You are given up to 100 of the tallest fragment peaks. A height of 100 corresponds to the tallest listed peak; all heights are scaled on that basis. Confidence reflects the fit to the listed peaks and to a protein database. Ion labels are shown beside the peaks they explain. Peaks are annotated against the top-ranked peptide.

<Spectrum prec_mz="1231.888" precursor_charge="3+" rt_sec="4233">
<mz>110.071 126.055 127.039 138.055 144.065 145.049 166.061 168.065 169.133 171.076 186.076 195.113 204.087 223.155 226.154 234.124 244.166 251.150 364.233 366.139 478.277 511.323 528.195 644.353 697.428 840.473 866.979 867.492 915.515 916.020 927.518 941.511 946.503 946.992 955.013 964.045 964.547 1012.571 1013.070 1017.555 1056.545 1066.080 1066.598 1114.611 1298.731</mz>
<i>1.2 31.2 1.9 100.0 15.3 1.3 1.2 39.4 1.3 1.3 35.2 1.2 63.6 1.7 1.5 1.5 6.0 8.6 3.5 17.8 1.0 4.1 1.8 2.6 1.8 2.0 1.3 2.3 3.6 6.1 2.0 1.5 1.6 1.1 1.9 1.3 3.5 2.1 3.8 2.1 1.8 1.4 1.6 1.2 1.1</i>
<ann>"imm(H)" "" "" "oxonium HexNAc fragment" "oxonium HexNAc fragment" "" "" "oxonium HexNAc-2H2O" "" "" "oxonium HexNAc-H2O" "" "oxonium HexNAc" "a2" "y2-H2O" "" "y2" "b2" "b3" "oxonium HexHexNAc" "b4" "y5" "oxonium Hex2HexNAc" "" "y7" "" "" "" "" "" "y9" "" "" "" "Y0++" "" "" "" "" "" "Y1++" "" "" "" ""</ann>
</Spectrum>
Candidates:
1. LHINYNN[Glycan:HexNAc4Hex6]LTESVGPLPK, probability 0.90
Elemental formula: C154H249N27O76
Monoisotopic mass: 3692.6449 Da
Share of listed intensity explained: 79%
Bond coverage: 7 of 16
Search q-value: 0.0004
Protein match: Lumican (Lum, P51885)
Residues: 121-137
Neutral mass: 3692.642 Da

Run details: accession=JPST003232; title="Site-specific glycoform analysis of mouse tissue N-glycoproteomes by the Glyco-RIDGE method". Sample from Mus musculus. Tissue proteins digested, glycopeptides enriched and desialylated (sialidase), optionally fractionated on ODS; analysed on monolithic column nanoLC with LTQ Orbitrap Velos, data-dependent HCD. The sample: material: stomach. Proteins were proteolysed with trypsin. Mass spectrometer used: LTQ Orbitrap Velos.